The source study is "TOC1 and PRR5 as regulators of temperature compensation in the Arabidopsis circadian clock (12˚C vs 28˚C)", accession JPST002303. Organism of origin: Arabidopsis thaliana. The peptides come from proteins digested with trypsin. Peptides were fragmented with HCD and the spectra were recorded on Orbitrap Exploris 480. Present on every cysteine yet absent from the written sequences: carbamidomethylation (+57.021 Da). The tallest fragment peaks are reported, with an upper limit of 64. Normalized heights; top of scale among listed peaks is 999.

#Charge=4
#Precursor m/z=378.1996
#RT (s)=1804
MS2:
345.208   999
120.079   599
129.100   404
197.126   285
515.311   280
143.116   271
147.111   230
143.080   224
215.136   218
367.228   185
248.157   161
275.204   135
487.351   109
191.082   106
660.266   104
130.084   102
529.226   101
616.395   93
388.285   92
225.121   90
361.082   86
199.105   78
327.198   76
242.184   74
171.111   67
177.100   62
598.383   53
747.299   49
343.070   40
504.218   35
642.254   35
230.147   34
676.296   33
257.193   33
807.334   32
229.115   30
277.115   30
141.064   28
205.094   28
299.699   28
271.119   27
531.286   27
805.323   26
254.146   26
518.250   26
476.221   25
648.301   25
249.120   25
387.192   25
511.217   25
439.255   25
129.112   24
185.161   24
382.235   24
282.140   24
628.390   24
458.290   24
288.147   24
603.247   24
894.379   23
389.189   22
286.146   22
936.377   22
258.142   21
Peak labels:
- 147.111: y1 +K
- 275.204: y2 +K
- 388.285: y3 +I
- 487.351: y4 +V
- 616.395: y5 +E
- 382.235: y6(2+) +F
- 439.255: y8(2+) +GG
- 504.218: b4
- 747.299: b7 +EGG
- 129.100: y1-H2O
- 130.084: y1-NH3
- 257.193: y2-H2O
- 598.383: y5-H2O
- 299.699: y5-H2O(2+)
- 191.082: a2
- 476.221: a4
- 120.079: immonium F
- 129.112: immonium R
Peptide candidates:
  SMREEGGFEVIKK (prob. 0.99)
Mods: none
Chemical formula: C65H108N18O21S
Monoisotopic mass: 1508.7657 Da
Error: +2.4 ppm
Matched intensity: 34%
Bonds covered: 8 of 12
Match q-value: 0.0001
Order taken from the database: S1-E4